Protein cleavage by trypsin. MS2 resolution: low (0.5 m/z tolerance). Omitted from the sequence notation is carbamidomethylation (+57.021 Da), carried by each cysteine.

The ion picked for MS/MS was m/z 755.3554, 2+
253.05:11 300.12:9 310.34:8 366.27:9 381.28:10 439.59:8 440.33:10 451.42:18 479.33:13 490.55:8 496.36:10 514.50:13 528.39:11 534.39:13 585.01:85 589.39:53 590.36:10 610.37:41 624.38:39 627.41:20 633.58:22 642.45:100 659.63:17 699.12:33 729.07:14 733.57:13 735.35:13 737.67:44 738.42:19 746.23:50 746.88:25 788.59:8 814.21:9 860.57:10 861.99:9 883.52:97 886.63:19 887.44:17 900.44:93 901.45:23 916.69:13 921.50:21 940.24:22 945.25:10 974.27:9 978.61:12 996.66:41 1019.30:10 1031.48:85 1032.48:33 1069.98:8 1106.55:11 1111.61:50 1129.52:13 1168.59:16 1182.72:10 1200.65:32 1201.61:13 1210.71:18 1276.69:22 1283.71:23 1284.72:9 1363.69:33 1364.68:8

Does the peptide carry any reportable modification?
No, none.

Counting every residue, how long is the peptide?
Its length is 12 residues.

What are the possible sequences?
1. LLDHMFENEAYK | almost certain, 99%

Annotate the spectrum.
310.34 is y2, 381.28 is y3, 624.38 is y5, 900.44 is y7, 1031.48 is y8, 1168.59 is y9, 585.01 is y9++, 1283.71 is y10, 642.45 is y10++, 699.12 is y11++, 479.33 is b4, 610.37 is b5, 886.63 is b7, 1129.52 is b9, 1200.65 is b10, 1363.69 is b11, 1111.61 is b9-H2O, 746.23 is prec-H2O++, 901.45 is y7 isotope, 1032.48 is y8 isotope, 1201.61 is b10 isotope, 1284.72 is y10 isotope, 1364.68 is b11 isotope

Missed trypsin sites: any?
No site was missed.

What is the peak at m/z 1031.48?
mz=1031.48; ion=y8; description=the last 8 residues (MFENEAYK), charge 1+

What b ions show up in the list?
b4, b5, b7, b9, b10 and b11.

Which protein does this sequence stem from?
Uncharacterized protein (NWMN_1187, A0A0H3KCG1), residues 156 to 167.